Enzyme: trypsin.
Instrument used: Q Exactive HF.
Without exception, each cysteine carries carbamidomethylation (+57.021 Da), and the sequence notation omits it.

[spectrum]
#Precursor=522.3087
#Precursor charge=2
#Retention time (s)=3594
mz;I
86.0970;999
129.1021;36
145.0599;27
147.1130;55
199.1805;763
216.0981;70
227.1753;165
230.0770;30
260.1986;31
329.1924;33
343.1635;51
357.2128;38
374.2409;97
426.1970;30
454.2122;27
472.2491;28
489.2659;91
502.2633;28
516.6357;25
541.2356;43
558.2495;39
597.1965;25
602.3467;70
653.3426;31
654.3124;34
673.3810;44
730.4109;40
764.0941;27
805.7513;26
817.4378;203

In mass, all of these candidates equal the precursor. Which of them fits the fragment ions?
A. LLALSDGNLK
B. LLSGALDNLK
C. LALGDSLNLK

B fits best.

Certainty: secure
Marked peaks: 147.1130: y1, 260.1986: y2, 374.2409: y3, 489.2659: y4, 602.3467: y5, 673.3810: y6, 730.4109: y7, 817.4378: y8, 227.1753: b2, 129.1021: y1-H2O, 357.2128: y3-NH3, 472.2491: y4-NH3, 199.1805: a2, 145.0599: internal SG, 216.0981: internal SGA, 230.0770: internal DN, 343.1635: internal LDN, 86.0970: imm(L/I)